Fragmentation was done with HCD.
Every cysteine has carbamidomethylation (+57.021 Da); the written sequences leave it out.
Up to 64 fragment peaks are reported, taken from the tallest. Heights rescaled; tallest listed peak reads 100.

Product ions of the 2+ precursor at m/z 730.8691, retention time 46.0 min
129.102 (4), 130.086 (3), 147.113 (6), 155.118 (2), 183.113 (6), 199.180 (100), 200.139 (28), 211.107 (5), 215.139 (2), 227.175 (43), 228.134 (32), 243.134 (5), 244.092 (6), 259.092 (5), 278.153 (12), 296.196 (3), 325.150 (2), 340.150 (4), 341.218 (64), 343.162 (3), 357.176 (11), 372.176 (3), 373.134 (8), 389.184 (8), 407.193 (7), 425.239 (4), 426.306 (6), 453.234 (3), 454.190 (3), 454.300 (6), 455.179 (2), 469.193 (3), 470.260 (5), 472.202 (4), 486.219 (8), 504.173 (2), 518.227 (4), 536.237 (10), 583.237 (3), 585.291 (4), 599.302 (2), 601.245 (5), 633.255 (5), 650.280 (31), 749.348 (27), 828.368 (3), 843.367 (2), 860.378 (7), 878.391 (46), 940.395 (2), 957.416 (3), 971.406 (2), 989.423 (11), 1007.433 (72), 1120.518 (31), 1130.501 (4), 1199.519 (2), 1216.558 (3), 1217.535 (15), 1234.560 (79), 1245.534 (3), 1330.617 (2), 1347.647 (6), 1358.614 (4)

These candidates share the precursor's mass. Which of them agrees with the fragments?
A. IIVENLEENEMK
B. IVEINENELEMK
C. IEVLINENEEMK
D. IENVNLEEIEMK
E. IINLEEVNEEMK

Which one? E, IINLEEVNEEMK. Tally of matched b and y ions: 7 for A, 4 for B, 7 for C, 6 for D and 14 for E.

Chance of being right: 99%
Labelled peaks: 199.180 is a2, 1234.560 is y10, 1007.433 is y8, 341.218 is b3, 878.391 is y7, 227.175 is b2, 228.134 is int IN, 1120.518 is y9, 650.280 is y5, 200.139 is int IN-28, 749.348 is y6, 1217.535 is y10-17, 278.153 is y2, 989.423 is y8-18, 357.176 is int NLE, 536.237 is y4, 389.184 is y3-18, 373.134 is int NEE, 486.219 is int NLEE, 407.193 is y3, 860.378 is y7-18, 1347.647 is y11, 147.113 is y1, 244.092 is int NE, 426.306 is a4, 454.300 is b4, 470.260 is int INLE, 259.092 is int EE, 633.255 is y5-17, 243.134 is int LE, 472.202 is int EEVN, 129.102 is y1-18, 518.227 is y4-18, 372.176 is int LEE, 1216.558 is y10-18, 130.086 is y1-17, 343.162 is int EVN, 504.173 is int NEEM, 215.139 is int LE-28, 1330.617 is y11-17, 325.150 is int EVN-18